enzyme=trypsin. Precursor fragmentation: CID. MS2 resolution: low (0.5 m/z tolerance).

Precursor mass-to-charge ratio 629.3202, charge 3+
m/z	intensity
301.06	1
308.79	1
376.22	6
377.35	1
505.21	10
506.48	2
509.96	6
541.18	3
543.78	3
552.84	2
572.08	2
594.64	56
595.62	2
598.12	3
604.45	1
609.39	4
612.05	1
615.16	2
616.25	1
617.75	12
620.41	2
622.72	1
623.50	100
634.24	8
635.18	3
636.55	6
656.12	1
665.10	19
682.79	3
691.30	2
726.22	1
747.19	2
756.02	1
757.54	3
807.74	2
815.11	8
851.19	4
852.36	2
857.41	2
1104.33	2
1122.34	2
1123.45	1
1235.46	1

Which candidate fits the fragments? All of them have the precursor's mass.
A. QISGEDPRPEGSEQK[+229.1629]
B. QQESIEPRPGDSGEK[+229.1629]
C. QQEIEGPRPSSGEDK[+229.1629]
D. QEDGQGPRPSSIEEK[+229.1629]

Candidate D. Matched b and y ions stand at 2 for A, 6 for B, 9 for C and 12 for D.

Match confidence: firm
Explained peaks: 376.22 is y1, 377.35 is y1 13C, 505.21 is y2, 509.96 is y7++, 541.18 is b5-NH3, 543.78 is y13+++, 598.12 is b6-NH3, 617.75 is b12-H2O++, 623.50 is parent-H2O+++, 634.24 is y3, 635.18 is y3 13C, 636.55 is y9++, 665.10 is y10++, 757.54 is y12++, 815.11 is y13++